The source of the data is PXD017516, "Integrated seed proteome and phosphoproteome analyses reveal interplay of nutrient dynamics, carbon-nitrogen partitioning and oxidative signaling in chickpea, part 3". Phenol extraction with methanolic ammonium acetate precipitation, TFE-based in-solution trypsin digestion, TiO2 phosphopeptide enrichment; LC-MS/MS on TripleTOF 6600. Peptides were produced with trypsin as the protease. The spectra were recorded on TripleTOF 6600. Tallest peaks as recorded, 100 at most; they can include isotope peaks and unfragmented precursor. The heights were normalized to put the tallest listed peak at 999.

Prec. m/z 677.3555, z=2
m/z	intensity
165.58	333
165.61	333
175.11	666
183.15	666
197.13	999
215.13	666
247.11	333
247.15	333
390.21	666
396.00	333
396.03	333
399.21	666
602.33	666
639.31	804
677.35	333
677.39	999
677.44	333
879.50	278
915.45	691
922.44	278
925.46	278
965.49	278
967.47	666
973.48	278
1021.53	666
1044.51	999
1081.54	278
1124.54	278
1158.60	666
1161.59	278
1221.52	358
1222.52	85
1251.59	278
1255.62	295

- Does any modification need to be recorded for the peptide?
  No modifications to list.

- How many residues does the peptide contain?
  Number of residues: 11.

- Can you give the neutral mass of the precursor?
  The neutral mass is 1352.696 Da, from (m/z − 1.00728) × 2.

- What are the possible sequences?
  VPLEYISYVDR
Assignment confidence: firm, 99%

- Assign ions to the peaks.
  197.13,b2
602.33,b5
639.31,y5
915.45,y7
965.49,b8
1044.51,y8
1161.59,b10-H2O

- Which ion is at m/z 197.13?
  m/z 197.13, ion b2, the first 2 residues (VP), charge 1+.